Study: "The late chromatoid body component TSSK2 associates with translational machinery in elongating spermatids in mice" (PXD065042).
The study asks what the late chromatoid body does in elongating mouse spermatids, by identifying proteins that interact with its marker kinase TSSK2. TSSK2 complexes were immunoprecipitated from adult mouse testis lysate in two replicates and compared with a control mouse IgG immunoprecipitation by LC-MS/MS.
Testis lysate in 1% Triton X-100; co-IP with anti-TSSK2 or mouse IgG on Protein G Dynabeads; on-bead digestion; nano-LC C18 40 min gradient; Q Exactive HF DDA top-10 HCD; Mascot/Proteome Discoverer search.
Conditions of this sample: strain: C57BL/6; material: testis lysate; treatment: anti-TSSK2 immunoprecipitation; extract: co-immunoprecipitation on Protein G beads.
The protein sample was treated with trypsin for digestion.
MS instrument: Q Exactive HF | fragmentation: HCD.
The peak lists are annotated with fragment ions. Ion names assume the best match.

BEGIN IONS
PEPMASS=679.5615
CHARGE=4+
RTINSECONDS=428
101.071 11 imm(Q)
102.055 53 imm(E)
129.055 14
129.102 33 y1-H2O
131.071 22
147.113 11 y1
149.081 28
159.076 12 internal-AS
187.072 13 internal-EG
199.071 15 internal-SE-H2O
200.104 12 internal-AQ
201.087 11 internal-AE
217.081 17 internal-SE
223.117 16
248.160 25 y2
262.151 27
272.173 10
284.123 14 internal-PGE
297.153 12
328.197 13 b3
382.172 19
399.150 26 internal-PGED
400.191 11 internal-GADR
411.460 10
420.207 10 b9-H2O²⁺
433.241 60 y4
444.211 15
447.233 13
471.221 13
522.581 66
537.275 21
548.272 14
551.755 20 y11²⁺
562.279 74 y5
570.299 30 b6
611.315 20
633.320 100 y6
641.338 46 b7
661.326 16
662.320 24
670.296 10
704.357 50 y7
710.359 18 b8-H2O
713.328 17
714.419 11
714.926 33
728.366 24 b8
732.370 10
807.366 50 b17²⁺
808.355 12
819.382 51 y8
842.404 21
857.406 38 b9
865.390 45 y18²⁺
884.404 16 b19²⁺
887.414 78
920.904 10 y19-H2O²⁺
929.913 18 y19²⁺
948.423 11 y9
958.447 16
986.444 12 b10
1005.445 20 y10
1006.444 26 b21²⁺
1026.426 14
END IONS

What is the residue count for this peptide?
The peptide has 28 residues.

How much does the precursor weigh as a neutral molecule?
Evaluating 4 × (m/z − 1.00728) gives 2714.217 Da.

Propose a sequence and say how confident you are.
KAQGGQASEEGADRNGGPGEDAAEGQTK [secure, 99%]

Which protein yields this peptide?
Cell growth-regulating nucleolar protein (Lyar, Q08288), residues 246 to 273.